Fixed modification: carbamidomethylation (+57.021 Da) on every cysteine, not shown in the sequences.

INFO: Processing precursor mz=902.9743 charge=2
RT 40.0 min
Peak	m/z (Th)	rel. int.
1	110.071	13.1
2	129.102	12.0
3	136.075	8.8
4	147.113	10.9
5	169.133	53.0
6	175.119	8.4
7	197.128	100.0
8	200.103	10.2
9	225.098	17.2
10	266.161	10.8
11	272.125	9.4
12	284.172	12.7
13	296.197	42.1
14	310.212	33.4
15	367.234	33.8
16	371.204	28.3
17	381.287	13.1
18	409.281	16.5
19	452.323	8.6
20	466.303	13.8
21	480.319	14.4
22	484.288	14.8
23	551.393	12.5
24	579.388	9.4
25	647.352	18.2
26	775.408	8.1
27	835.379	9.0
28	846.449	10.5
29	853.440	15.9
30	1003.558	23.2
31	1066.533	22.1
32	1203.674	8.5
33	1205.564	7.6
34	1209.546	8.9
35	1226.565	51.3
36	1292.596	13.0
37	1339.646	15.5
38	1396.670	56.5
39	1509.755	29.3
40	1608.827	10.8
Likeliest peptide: VPVLGICYGAQYISHK
Confidence in the match: near certain, 99%
Other contenders: none in contention
Calculated mass: 1803.9342 Da; Mass error: -0.1 ppm; Cleavages seen: 14 of 15; Organism: Prevotella intermedia; Neutral mass: 1803.934 Da
Peak assignments: {"147.113": "y1", "284.172": "y2", "371.204": "y3", "484.288": "y4", "647.352": "y5", "775.408": "y6", "846.449": "y7", "1066.533": "y9", "1226.565": "y10", "1339.646": "y11", "1396.670": "y12", "1509.755": "y13", "1608.827": "y14", "853.440": "y15^2", "197.128": "b2", "296.197": "b3", "409.281": "b4", "466.303": "b5", "579.388": "b6", "129.102": "y1-H2O", "266.161": "y2-H2O", "1209.546": "y10-NH3", "169.133": "a2", "381.287": "a4", "551.393": "a6", "200.103": "internal AQ", "225.098": "internal SH", "310.212": "internal PVL", "367.234": "internal PVLG", "480.319": "internal PVLGI", "110.071": "H immonium", "136.075": "Y immonium"}
Probably co-isolated: EAAQISLDAAHYLCDK, 2+, precursor 902.93. Ions: b3 272.125, y6 835.379, y10 1205.564, y11 1292.596

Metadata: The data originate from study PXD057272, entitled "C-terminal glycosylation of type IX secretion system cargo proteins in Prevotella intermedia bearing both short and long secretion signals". Organism: Prevotella intermedia ATCC 25611 = DSM 20706. Experimental condition: strain: ATCC 25611; medium: brain-heart infusion and tryptic soy broth with hemin, vitamin K and cysteine; time: 24 h growth. Digested with trypsin. The instrument used was Orbitrap Fusion Lumos.